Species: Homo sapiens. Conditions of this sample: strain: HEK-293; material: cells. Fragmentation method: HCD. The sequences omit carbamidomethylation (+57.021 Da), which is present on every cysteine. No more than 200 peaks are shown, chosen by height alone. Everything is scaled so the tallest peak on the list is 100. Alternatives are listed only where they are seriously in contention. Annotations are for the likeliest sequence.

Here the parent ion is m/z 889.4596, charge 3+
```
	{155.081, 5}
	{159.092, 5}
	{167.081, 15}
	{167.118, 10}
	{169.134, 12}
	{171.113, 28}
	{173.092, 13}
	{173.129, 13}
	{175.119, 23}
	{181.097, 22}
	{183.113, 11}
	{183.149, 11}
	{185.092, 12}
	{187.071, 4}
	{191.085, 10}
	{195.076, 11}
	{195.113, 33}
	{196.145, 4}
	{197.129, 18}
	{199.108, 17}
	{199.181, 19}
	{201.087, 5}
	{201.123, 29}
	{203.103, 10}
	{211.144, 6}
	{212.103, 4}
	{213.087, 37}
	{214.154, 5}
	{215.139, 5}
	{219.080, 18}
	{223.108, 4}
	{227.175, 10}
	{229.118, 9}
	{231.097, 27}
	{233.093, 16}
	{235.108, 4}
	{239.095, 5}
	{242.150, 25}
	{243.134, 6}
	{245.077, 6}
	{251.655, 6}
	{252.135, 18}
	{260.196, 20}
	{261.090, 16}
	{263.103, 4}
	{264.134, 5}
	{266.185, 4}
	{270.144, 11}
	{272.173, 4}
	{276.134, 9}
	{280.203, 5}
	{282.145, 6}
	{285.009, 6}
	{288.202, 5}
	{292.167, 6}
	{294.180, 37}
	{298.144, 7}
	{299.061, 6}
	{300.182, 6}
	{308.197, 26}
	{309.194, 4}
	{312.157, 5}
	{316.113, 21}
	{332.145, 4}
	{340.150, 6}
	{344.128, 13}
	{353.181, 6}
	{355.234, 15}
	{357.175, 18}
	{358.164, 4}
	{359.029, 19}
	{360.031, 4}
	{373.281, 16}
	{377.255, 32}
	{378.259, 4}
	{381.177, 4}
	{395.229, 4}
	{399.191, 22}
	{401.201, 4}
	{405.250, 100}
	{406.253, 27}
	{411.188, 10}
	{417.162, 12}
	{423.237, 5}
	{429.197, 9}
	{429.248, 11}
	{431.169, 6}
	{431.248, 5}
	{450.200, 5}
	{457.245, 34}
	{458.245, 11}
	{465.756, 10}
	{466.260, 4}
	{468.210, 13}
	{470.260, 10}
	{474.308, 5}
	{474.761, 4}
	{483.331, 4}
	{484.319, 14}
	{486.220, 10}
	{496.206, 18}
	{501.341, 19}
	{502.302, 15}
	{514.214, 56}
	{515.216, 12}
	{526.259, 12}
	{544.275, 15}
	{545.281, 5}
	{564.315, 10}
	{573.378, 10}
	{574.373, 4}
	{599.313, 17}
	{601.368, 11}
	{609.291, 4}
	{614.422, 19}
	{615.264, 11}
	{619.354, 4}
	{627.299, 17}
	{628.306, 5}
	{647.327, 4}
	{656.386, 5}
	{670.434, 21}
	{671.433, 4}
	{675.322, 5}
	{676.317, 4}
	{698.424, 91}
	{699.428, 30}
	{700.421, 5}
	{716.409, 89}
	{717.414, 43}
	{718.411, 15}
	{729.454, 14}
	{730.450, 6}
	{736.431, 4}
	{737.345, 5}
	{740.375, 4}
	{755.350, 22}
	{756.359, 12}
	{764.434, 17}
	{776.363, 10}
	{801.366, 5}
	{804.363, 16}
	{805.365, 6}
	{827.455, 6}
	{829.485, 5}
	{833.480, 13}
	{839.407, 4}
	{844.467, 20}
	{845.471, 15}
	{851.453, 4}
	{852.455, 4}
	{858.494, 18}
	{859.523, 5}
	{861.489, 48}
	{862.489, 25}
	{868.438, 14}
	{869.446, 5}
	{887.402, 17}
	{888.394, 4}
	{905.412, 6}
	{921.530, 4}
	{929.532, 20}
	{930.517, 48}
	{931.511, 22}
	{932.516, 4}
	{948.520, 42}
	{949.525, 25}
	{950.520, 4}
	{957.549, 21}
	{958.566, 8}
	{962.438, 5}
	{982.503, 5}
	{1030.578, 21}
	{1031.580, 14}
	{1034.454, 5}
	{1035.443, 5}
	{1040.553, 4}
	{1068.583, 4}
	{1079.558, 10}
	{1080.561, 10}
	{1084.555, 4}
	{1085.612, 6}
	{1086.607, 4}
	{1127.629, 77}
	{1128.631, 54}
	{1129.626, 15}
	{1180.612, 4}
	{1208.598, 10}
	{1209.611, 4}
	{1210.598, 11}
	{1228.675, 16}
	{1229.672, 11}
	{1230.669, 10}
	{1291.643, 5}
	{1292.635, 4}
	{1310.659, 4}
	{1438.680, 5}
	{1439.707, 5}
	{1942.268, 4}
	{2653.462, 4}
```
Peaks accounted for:
167.118,a2
195.113,b2
252.135,internal PTA-H2O
260.196,y2
270.144,internal PTA
292.167,b3
294.180,internal PPV
308.197,internal PPL
316.113,internal AED
332.145,internal TET
340.150,internal EDI-H2O
355.234,internal IQL
357.175,internal DIQ
358.164,internal EDI
373.281,y3
377.255,a4
378.259,a4 13C
399.191,internal PTAE
405.250,b4
406.253,b4 13C
417.162,internal TAED
429.197,internal TETP
457.245,internal PPVY
458.245,internal PPVY 13C
470.260,internal DIQL
474.308,a5
483.331,y4-H2O
486.220,internal EDIQ
501.341,y4
502.302,b5
514.214,internal PTAED
515.216,internal PTAED 13C
544.275,internal PPVYS
545.281,internal PPVYS 13C
564.315,y10++
601.368,internal PPLPPV
614.422,y5
627.299,internal PTAEDI
628.306,internal PTAEDI 13C
698.424,b7
699.428,b7 13C
729.454,y6
858.494,y7
861.489,b8
862.489,b8 13C
929.532,y8
930.517,b9-H2O
948.520,b9
949.525,b9 13C
950.520,b9 13C2
1030.578,y9
1031.580,y9 13C
1079.558,b10
1080.561,b10 13C
1127.629,y10
1128.631,y10 13C
1129.626,y10 13C2
1180.612,a11
1208.598,b11
1209.611,b11 13C
1228.675,y11
1229.672,y11 13C
1230.669,y11 13C2
1291.643,b12-H2O
1292.635,b12-H2O 13C
1438.680,b13
Sequence: PPPLPPVYSMETETPTAEDIQLLK
ID confidence: 99%
Modified residues: none
Theoretical neutral mass: 2665.3561 Da
Mass error: +0.3 ppm
Backbone bonds with an ion: 19 of 23
Taxon: Homo sapiens
Neutral mass: 2665.357 Da
Order not fixed by the main ion series: P6-V7, T12-E13, L23-K24